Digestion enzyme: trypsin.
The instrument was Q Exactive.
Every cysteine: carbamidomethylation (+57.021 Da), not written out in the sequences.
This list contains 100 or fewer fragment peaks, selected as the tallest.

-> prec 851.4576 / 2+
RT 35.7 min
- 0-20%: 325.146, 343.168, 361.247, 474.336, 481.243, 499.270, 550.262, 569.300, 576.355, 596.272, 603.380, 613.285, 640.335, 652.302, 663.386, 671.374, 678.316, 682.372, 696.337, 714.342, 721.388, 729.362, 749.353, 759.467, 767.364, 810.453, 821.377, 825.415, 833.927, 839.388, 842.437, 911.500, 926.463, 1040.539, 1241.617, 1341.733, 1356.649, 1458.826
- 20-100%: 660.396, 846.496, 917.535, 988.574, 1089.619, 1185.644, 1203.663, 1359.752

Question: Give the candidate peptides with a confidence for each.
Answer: ENVK[Formyl]NTAASVGEITLK
Chance of being right: 0.90

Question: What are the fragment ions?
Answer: 361.25 -> y3, 474.34 -> y4, 603.38 -> y5, 660.40 -> y6, 759.47 -> y7, 846.50 -> y8, 917.54 -> y9, 988.57 -> y10, 1089.62 -> y11, 1203.66 -> y12, 1359.75 -> y13, 1458.83 -> y14, 343.17 -> b3, 714.34 -> b6, 1185.64 -> y12-H2O, 1341.73 -> y13-H2O, 671.37 -> y13-H2O^2, 481.24 -> b4-H2O, 596.27 -> b5-NH3, 696.34 -> b6-H2O, 767.36 -> b7-H2O, 839.39 -> b8-NH3

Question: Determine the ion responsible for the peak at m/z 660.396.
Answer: At m/z 660.396 the ion is y6, which denotes the last 6 residues (GEITLK), charge 1+.

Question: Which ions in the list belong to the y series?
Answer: y3, y4, y5, y6, y7, y8, y9, y10, y11, y12, y13 and y14.

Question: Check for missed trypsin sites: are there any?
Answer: Zero missed sites.

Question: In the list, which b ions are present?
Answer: b3 and b6.